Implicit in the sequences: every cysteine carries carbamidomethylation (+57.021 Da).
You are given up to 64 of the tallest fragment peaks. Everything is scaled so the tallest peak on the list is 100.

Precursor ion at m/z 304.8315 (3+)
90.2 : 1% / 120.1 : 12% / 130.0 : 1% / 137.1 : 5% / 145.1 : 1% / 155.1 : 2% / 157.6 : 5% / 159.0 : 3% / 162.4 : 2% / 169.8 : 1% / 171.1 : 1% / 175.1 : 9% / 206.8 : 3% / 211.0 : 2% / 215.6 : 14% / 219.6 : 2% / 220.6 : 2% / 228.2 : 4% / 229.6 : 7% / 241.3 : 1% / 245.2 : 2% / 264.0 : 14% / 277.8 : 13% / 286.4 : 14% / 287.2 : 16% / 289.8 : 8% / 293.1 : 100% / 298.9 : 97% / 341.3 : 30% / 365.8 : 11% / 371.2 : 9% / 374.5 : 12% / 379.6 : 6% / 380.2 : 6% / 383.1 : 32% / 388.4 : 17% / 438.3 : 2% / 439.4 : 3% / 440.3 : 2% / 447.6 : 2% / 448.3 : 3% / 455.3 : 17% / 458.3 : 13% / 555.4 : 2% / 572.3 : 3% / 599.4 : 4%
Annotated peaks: 155.1 [y1], 341.3 [y2], 455.3 [y3], 228.2 [y3^2], 599.4 [y5], 383.1 [y6^2], 458.3 [b4], 229.6 [b4^2], 572.3 [b5], 438.3 [y3-NH3], 374.5 [y6-H2O^2], 277.8 [b5-H2O^2], 298.9 [precursor-H2O^3], 120.1 [Imm-F]
Proposed peptides:
- FR[+10.0083]GSNWK[+8.0142] [confident, 99%]
Modified residues: a heavy SILAC label on R2 and a heavy SILAC label on K7
Formula: C29[13C]12H59N7[15N]6O10
Monoisotopic mass: 911.4733 Da
Share of listed intensity explained: 48%
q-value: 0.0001
From protein: Small ribosomal subunit protein uS4 (rpsD, A6QHQ3)
Location: 4-10

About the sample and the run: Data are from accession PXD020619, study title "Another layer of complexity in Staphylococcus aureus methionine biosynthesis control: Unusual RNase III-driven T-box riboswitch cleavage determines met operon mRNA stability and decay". The sample is from Staphylococcus aureus subsp. aureus str. Newman. The study examines how a T-box riboswitch and RNase III/RNase J-mediated RNA decay control the methionine biosynthesis operon metICFE-mdh in Staphylococcus aureus. For proteomics, bacteria grown in chemically defined medium without methionine were given methionine and sampled over time, both for label-free protein quantification and for protein half-life determination by a SILAC-style heavy/light arginine and lysine medium switch. The proteins were cleaved with trypsin. Fragment m/z values are accurate only to about 0.5.